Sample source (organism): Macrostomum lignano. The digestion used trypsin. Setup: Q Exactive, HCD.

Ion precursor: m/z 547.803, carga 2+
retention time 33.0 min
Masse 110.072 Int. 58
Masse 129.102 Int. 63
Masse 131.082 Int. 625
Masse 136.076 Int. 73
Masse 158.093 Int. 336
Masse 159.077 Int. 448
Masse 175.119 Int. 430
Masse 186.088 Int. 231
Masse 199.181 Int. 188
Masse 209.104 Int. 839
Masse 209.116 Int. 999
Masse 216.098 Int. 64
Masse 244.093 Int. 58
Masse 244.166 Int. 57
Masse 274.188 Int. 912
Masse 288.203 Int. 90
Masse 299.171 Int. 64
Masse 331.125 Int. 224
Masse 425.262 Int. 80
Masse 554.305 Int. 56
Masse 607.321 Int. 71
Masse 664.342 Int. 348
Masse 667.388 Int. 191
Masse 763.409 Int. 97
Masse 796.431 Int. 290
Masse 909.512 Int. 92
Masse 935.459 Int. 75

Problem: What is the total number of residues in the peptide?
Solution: 9 residues.

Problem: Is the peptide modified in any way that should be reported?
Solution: No modifications to list.

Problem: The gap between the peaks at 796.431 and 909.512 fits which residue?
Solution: The step is 113.081; leucine or isoleucine (L/I) has residue mass 113.084 and matches it.

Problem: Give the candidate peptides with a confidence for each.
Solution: NALELEIHR
Match confidence: 99%

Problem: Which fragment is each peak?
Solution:
110.072: immonium H
158.093: a2
175.119: y1
186.088: b2
299.171: b3
425.262: y3
554.305: y4
667.388: y5
796.431: y6
909.512: y7
Looks chimeric with: SAGDVGFADVR [z=2] - b2 159.077, b3 216.098, y2 274.188, b4 331.125, y5 607.321, y6 664.342, y7 763.409, y9 935.459